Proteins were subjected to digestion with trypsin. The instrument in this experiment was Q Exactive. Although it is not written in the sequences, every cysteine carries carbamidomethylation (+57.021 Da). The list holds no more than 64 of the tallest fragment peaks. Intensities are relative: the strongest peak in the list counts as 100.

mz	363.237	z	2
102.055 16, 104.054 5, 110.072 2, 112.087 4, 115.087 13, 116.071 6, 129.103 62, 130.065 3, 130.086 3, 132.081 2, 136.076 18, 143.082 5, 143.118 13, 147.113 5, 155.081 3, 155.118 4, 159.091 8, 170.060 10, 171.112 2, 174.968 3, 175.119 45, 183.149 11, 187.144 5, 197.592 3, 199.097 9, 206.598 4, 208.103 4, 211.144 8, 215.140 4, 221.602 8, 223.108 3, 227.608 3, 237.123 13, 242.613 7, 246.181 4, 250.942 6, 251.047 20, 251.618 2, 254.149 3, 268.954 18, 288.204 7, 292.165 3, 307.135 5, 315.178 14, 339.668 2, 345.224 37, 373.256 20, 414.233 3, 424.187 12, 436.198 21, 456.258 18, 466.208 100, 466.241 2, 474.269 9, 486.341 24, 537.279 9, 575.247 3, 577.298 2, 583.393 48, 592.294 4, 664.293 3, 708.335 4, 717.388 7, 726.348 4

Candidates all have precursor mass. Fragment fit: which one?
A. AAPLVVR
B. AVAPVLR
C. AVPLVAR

AAPLVVR, candidate A. A count of matched b and y ions gives 5 for A, 3 for B and 3 for C.

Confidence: 95%
Peaks accounted for: imm R-17 at 112.087, a2 at 115.087, b2 at 143.082, y1 at 175.119, y3 at 373.256, y4 at 486.341, y5 at 583.393
Another precursor seems to contribute: LKGDYKEAAEGIR, charge 4, m/z 363.20; its peaks: y2 at 288.204, y3 at 345.224, b4 at 414.233, y4 at 474.269, b5 at 577.298